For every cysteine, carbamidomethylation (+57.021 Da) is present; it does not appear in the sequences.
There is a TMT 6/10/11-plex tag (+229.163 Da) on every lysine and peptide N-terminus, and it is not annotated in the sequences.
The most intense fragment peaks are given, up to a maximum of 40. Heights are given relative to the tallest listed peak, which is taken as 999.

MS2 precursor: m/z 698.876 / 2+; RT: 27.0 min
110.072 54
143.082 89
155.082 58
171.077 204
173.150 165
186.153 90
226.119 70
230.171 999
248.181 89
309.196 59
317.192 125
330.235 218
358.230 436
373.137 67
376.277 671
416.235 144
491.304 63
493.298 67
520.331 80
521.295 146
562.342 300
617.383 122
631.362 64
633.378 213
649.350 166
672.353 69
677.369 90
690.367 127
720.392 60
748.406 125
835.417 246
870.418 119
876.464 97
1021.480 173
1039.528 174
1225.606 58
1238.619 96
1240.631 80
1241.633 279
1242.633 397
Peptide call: QYQADADK
Reliability: very strong, 99%
Modified residues: only the fixed ones | Molecular formula: C55[13C]8H99N13[15N]2O20 | Theoretical neutral mass: 1395.7400 Da | Explained intensity: 61% | Backbone bonds with an ion: 7 of 7 | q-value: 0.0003
Peak labels: 376.277: y1, 491.304: y2, 562.342: y3, 677.369: y4, 748.406: y5, 876.464: y6, 1039.528: y7, 358.230: b1, 521.295: b2, 649.350: b3, 720.392: b4, 835.417: b5, 1021.480: b7, 330.235: a1, 493.298: a2, 690.367: p-NH3++, 373.137: internal-ADAD, 230.171: cleaved tag

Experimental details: enzyme=trypsin. Spectra were acquired by HCD fragmentation; the instrument was Q Exactive.